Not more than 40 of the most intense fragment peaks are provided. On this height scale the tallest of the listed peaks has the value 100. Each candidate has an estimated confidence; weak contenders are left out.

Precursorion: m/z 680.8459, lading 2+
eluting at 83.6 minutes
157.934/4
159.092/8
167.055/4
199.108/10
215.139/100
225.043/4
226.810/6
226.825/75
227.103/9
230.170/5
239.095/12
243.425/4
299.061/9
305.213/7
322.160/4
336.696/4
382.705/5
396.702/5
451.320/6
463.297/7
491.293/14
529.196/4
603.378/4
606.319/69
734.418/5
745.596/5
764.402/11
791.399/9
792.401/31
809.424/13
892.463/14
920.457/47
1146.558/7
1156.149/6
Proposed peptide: [TMTpro]-WDWQPEPV (very likely)
PTMs: a TMTpro tag on the N-terminus; Elemental formula: C59[13C]7H90N12[15N]2O17; Bonds covered: 5 of 7; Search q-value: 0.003; Measured neutral mass: 1359.677 Da; Peptide ends: one end was not made by the enzyme; Order taken from the database: P5-E6, P7-V8
Ions assigned: 215.139 is y2+, 491.293 is b1+, 606.319 is b2+, 792.401 is b3+, 920.457 is b4+, 1146.558 is b6+, 463.297 is a1+, 764.402 is a3+, 892.463 is a4+, 199.108 is PE-CO internal, 227.103 is PE internal, 159.092 is immonium W, 305.213 is cleaved tag

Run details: Peptides were produced with trypsin as the protease. Instrument | Orbitrap Fusion Lumos.